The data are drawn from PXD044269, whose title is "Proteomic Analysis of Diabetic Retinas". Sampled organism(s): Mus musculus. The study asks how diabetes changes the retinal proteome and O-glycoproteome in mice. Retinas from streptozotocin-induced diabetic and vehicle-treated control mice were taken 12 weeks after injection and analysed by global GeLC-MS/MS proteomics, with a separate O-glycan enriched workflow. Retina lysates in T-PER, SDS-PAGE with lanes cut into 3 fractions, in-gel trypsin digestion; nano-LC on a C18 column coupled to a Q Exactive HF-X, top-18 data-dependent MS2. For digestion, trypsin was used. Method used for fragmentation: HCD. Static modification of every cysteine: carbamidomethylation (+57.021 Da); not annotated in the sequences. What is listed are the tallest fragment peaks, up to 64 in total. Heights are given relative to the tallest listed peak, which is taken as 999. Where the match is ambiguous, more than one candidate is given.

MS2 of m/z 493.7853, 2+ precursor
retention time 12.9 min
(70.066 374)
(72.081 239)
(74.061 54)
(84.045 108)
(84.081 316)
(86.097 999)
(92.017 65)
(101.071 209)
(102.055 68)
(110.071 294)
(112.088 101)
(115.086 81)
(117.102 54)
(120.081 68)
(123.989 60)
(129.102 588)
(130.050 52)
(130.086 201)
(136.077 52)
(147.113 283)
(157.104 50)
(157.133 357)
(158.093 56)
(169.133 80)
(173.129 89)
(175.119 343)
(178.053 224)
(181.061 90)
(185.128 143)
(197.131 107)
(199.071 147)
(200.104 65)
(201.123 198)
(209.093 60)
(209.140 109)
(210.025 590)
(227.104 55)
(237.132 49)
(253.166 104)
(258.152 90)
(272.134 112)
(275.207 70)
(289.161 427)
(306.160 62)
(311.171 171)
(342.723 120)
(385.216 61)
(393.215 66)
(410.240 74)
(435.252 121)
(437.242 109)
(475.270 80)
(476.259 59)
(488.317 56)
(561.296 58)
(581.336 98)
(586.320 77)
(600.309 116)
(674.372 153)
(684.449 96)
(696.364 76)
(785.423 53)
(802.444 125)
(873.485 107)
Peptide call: LAQIREEK (very likely); LAQKEELR (long shot)
More than one sequence is compatible with the scan.
PTMs: none
Calculated monoisotopic mass: 985.5556 Da
Bond coverage: 5 of 7
Observed mass: 985.556 Da
Order not shown by the fragments: R5-E7
Peak assignments for the leading candidate:
imm. E-H2O	84.045
imm. K-NH3	84.081
imm. L/I	86.097
imm. Q	101.071
imm. E	102.055
imm. R-NH3	112.088
y1-H2O	129.102
y1-NH3	130.086
y1	147.113
a2	157.133
b2	185.128
y6-NH3^2	393.215
y7^2	437.242
y4	561.296
y5	674.372
y6-NH3	785.423
y6	802.444
y7	873.485
Likely interfering peptide: DLRPVDNR (2+, m/z 492.76): y1 175.119, y2 289.161, b3 385.216, b5 581.336, y5 600.309, b6 696.364